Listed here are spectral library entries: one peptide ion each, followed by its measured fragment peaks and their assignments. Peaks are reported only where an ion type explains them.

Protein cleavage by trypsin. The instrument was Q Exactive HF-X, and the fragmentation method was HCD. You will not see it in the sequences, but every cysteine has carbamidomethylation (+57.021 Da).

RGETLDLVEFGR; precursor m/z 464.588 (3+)
- 102.057 / 6 immonium E
- 120.083 / 25 immonium F
- 175.122 / 12 y1+
- 201.126 / 15 int(LD-CO)
- 215.118 / 6 y2-NH3+
- 229.122 / 12 int(LD)
- 232.144 / 12 y2+
- 362.188 / 5 y3-NH3+
- 379.214 / 38 y3+
- 444.226 / 21 b4+
- 490.251 / 13 y4-H2O+
- 508.258 / 87 y4+
- 557.312 / 11 b5+
- 607.327 / 34 y5+
- 672.340 / 100 b6+
- 720.417 / 9 y6+
- 785.426 / 45 b7+
- 835.446 / 8 y7+
Confidence: 0.99

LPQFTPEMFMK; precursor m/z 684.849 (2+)
- 104.055 / 8 immonium M
- 129.104 / 12 y1-H2O+
- 147.115 / 8 y1+
- 183.152 / 12 a2+
- 211.147 / 11 b2+
- 339.208 / 8 b3+
- 628.304 / 11 y10++
- 782.367 / 8 y6+
- 1030.488 / 10 y8+
- 1140.527 / 6 y9-H2O+
- 1158.540 / 100 y9+
Confidence: 0.99

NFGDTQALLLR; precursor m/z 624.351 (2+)
- 101.073 / 3 immonium Q
- 120.083 / 46 immonium F
- 175.121 / 19 y1+
- 199.183 / 5 int(LL-CO)
- 227.178 / 3 int(LL)
- 230.118 / 2 int(TQ)
- 234.127 / 100 a2+
- 245.096 / 6 b2-NH3+
- 262.122 / 25 b2+
- 288.207 / 12 y2+
- 302.117 / 4 b3-NH3+
- 319.146 / 4 b3+
- 320.127 / 4 int(FGD)
- 401.293 / 16 y3+
- 434.173 / 3 b4+
- 514.378 / 15 y4+
- 585.416 / 24 y5+
- 696.452 / 2 y6-NH3+
- 713.477 / 17 y6+
- 814.526 / 28 y7+
- 929.552 / 17 y8+
- 968.568 / 6 y9-H2O+
- 986.576 / 93 y9+
Confidence: 0.99

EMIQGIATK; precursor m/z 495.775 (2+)
- 101.073 / 14 immonium Q
- 102.056 / 11 a1+
- 104.054 / 6 immonium M
- 129.104 / 37 y1-H2O+
- 130.088 / 17 y1-NH3+
- 147.115 / 34 y1+
- 155.083 / 6 int(AT-H2O)
- 173.095 / 16 int(AT)
- 186.091 / 6 int(QG)
- 230.152 / 6 y2-H2O+
- 233.098 / 58 a2+
- 242.153 / 26 int(IQ)
- 243.083 / 12 b2-H2O+
- 248.164 / 31 y2+
- 261.094 / 35 b2+
- 299.176 / 13 int(IQG)
- 319.201 / 54 y3+
- 343.201 / 7 int(GIAT)
- 356.166 / 13 b3-H2O+
- 365.731 / 11 y7++
- 370.211 / 6 int(QGIA)
- 373.194 / 6 int(MIQ)
- 432.286 / 6 y4+
- 484.225 / 7 b4-H2O+
- 489.309 / 100 y5+
- 541.252 / 15 b5-H2O+
- 599.358 / 13 y6-H2O+
- 600.344 / 62 y6-NH3+
- 617.369 / 64 y6+
- 730.455 / 52 y7+
Confidence: 0.99